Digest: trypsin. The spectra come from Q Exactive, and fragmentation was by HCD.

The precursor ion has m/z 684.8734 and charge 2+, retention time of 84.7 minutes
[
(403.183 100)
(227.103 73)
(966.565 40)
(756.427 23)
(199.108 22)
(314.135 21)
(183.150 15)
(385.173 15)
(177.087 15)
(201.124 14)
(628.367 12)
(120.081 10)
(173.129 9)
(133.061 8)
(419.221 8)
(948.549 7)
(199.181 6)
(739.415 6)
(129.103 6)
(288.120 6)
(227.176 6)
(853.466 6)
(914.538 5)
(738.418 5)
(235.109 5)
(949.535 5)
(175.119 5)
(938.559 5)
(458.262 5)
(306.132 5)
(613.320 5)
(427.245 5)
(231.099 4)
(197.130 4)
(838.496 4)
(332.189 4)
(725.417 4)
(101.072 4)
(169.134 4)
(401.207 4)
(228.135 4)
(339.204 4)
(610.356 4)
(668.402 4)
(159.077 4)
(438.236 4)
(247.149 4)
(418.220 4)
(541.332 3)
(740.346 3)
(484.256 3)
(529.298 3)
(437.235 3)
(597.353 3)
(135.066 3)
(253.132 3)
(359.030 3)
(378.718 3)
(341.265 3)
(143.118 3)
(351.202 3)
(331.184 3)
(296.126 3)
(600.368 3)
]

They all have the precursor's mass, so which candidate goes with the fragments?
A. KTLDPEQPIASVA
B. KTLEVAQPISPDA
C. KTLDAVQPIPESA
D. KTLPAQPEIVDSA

KTLDAVQPIPESA, listed as C.

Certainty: confident
Fragment assignments:
Q immonium 101.072
y2-H2O 159.077
y2 177.087
internal PE-CO 199.108
internal PE 227.103
internal VQ 228.135
y3-H2O 288.120
internal PES-H2O 296.126
y3 306.132
internal PES 314.135
internal QPI 339.204
b7 2+ 378.718
y4-H2O 385.173
y4 403.183
b8 2+ 427.245
b4 458.262
b5 529.298
a6 600.368
b6-H2O 610.356
y6 613.320
b6 628.367
b7-H2O 738.418
b7 756.427
b9-H2O 948.549
b9-NH3 949.535
b9 966.565